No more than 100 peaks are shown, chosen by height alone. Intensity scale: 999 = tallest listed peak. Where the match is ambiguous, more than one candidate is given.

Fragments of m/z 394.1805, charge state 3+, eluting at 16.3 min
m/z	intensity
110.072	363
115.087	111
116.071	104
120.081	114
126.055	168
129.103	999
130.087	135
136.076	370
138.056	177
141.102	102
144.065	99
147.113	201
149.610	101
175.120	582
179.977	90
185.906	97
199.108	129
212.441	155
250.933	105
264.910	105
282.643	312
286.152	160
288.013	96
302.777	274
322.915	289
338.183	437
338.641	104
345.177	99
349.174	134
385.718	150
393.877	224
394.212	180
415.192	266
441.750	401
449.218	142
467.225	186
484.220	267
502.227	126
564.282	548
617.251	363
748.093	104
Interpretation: REESDPEYR
ID confidence: near certain, 99%
Chemical formula: C48H73N15O20
Precursor error: +3.4 ppm
Matched intensity: 41%
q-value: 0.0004
Taxon: Rattus norvegicus
Precursor neutral mass: 1179.520 Da
Peak identities:
y_1: 175.120
y_2: 338.183
y_3: 467.225
y_4: 564.282
y_4 2+: 282.643
b_2: 286.152
b_3: 415.192
b_4: 502.227
b_5: 617.251
y_3-H2O: 449.218
b_4-H2O: 484.220
immonium Y: 136.076

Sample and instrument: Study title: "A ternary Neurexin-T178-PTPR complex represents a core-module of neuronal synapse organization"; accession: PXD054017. The study's record names Mus musculus and Rattus norvegicus. Protein digestion was performed with trypsin. Fragment ions were generated by HCD.